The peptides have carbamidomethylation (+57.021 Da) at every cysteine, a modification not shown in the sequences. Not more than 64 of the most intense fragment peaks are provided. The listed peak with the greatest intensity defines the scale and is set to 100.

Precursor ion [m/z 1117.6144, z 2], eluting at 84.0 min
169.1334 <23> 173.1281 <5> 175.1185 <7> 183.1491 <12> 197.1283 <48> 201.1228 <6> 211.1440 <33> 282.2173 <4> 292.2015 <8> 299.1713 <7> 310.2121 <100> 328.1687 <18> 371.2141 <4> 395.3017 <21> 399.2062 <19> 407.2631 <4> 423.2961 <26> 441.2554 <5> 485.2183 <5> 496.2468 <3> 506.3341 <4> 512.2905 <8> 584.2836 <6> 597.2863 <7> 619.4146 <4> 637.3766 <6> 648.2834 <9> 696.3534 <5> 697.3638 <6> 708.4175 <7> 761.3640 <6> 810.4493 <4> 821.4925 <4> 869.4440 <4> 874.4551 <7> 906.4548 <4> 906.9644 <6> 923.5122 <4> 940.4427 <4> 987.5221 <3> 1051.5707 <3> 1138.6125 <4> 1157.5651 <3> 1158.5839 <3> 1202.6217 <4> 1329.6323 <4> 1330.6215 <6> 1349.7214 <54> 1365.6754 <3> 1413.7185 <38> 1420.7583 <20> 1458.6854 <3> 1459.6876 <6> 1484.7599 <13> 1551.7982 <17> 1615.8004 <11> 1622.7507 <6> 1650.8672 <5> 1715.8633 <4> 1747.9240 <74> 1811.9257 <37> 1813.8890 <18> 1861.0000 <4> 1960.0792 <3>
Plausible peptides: {"IPVLPVMAPNSQLLLYYM[+15.9949]R": "90%"}
Elemental formula: C104H168N24O26S2
Error: +6.2 ppm
Intensity explained: 84%
Bond coverage: 13 of 18
Organism: Dreissena polymorpha
Order taken from the database: I1-P2, P5-V6, P9-N10, S11-Q12, Y17-M18
Annotation: PV-28 internal = 169.1334, y1 = 175.1185, a2 = 183.1491, PV internal = 197.1283, b2 = 211.1440, a3 = 282.2173, b3-18 = 292.2015, b3 = 310.2121, PVM internal = 328.1687, a4 = 395.3017, PVMA internal = 399.2062, PVLP internal = 407.2631, b4 = 423.2961, LPVM internal = 441.2554, y3 = 485.2183, PVLPV internal = 506.3341, y4-64 = 584.2836, b6 = 619.4146, PVLPVM internal = 637.3766, y4 = 648.2834, y5-64 = 697.3638, y5 = 761.3640, y6-64 = 810.4493, b8 = 821.4925, y6 = 874.4551, y15^2+ = 906.4548, y15^2+ iso1 = 906.9644, y7 = 987.5221, y9 = 1202.6217, y11-64 = 1349.7214, y11 = 1413.7185, y12-64 = 1420.7583, y12 = 1484.7599, y13-64 = 1551.7982, y13 = 1615.8004, y14-64 = 1650.8672, y15-64 = 1747.9240, y15 = 1811.9257, y16-64 = 1861.0000, y17-64 = 1960.0792

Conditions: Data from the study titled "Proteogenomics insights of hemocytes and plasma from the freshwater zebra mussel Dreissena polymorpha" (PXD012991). Sample origin: Dreissena polymorpha. For digestion, trypsin was used. Instrument for these spectra: Q Exactive.